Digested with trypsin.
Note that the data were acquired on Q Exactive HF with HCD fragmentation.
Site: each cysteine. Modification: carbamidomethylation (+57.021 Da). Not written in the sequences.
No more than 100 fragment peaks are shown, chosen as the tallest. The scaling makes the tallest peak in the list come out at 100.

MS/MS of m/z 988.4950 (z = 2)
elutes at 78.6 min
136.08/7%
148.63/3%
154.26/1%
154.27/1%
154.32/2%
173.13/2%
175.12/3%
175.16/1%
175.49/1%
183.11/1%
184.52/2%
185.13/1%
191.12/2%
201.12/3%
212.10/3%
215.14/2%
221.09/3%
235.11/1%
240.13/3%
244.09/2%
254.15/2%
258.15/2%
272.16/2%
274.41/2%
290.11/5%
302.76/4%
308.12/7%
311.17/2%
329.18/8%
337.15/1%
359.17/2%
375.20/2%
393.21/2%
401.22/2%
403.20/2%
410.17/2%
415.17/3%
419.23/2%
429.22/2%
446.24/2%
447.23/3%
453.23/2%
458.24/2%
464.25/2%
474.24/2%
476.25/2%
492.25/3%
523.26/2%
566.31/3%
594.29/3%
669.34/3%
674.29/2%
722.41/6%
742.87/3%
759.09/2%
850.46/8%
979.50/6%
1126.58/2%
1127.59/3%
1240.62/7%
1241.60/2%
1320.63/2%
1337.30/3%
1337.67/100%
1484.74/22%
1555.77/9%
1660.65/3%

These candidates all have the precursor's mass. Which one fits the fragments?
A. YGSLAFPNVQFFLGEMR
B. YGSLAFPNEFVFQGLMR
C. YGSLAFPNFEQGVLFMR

Candidate C. Matched b and y ions stand at 11 for A, 12 for B and 16 for C.

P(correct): 99%
Fragment matches: 175.12 (y1), 453.23 (y3), 566.31 (y4), 722.41 (y6), 850.46 (y7), 979.50 (y8), 1126.58 (y9), 1240.62 (y10), 1337.67 (y11), 669.34 (y11++), 1484.74 (y12), 742.87 (y12++), 1555.77 (y13), 221.09 (b2), 308.12 (b3), 492.25 (b5), 1320.63 (y11-NH3), 290.11 (b3-H2O), 403.20 (b4-H2O), 474.24 (b5-H2O), 464.25 (a5), 173.13 (internal SL-CO), 183.11 (internal SL-H2O), 185.13 (internal LA), 201.12 (internal SL), 212.10 (internal PN), 240.13 (internal GSL-H2O), 254.15 (internal SLA-H2O), 258.15 (internal GSL), 272.16 (internal SLA), 329.18 (internal GSLA), 359.17 (internal FPN), 419.23 (internal SLAF), 136.08 (immonium Y), 1127.59 (y9 iso1)